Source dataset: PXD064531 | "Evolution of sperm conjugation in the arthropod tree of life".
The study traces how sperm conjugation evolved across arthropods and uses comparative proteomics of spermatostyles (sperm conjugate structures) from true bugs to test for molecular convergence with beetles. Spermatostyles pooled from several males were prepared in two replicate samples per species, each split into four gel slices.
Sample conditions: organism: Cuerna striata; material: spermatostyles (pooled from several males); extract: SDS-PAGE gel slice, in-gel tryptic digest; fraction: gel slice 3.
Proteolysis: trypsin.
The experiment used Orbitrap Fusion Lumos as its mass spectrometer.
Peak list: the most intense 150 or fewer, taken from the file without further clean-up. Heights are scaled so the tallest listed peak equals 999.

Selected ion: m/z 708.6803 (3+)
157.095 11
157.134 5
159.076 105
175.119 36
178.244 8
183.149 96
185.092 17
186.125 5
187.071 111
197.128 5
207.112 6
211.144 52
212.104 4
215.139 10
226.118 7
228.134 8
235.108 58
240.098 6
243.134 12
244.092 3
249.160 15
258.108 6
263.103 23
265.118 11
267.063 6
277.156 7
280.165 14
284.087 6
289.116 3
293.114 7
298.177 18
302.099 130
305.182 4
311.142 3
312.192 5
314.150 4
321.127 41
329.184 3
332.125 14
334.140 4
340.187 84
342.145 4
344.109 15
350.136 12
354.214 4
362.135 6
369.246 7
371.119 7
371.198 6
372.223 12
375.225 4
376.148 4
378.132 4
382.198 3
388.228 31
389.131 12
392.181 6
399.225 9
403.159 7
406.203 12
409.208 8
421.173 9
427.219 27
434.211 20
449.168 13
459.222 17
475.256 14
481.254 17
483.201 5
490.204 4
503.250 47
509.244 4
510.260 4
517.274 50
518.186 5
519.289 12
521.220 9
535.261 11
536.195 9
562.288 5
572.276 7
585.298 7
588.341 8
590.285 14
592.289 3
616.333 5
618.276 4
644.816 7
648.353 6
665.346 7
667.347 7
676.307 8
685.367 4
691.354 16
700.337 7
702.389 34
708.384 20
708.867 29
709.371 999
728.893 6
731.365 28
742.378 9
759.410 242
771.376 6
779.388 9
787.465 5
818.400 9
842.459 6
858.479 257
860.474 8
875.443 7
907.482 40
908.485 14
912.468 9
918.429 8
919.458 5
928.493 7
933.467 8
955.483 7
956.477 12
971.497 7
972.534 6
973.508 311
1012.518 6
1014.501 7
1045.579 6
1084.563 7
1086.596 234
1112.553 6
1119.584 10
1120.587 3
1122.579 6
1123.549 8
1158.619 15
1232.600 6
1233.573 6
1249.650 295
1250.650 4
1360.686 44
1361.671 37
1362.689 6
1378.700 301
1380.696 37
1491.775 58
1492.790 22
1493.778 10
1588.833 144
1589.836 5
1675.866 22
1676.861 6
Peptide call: DADFSPIEYLDVGK(+57.02)ENVR, 90%
Modifications: carbamidomethylation on K14
Theoretical neutral mass: 2123.0171 Da
Precursor error: +0.9 ppm
Bonds covered: 15 of 17
Protein: Cytosol aminopeptidase (g.23098, A0A1B6G7K8)
Residues: 100-117
Neutral mass: 2123.019 Da
Labelled peaks:
| m/z | ion |
|---|---|
| 973.508 | y(8) |
| 1378.700 | y(11) |
| 1249.650 | y(10) |
| 858.479 | y(7) |
| 759.410 | y(6) |
| 1086.596 | y(9) |
| 1588.833 | y(13) |
| 302.099 | b(3) |
| 187.071 | b(2) |
| 159.076 | a(2) |
| 183.149 | int. PI-CO |
| 340.187 | int. PIE |
| 1491.775 | y(12) |
| 235.108 | int. FS |
| 211.144 | int. PI |
| 517.274 | y(4) |
| 503.250 | int. PIEY |
| 1360.686 | y(11)-H2O |
| 1361.671 | y(11)-NH3 |
| 175.119 | y(1) |
| 702.389 | y(5) |
| 388.228 | y(3) |
| 731.365 | int. PIEYLD |
| 427.219 | int. SPIE |
| 263.103 | int. DF |
| 1675.866 | y(14) |
| 1492.790 | y(12) isotope |
| 298.177 | int. SPI |
| 185.092 | int. SP |
| 249.160 | int. YL-CO |
| 280.165 | int. SPI-H2O |
| 332.125 | int. DFS-H2O |
| 449.168 | b(4) |
| 956.477 | y(8)-NH3 |
| 350.136 | int. DFS |
| 243.134 | int. IE |
| 265.118 | int. EY-CO |
| 215.139 | int. IE-CO |
| 536.195 | b(5) |
| 521.220 | int. EYLD |
| 742.378 | y(6)-NH3 |
| 421.173 | a(4) |
| 277.156 | int. YL |
| 955.483 | y(8)-H2O |
| 293.114 | int. EY |
| 207.112 | int. FS-CO |
| 392.181 | int. YLD |
| 1676.861 | y(14) isotope |
| 284.087 | b(3)-H2O |
| 371.198 | y(3)-NH3 |
| 518.186 | b(5)-H2O |
| 1589.836 | y(13) isotope |
| 616.333 | y(10)-H2O(2+) |
| 685.367 | y(5)-NH3 |
| 1250.650 | y(10) isotope |
| 334.140 | int. ADF |
| 244.092 | int. EN |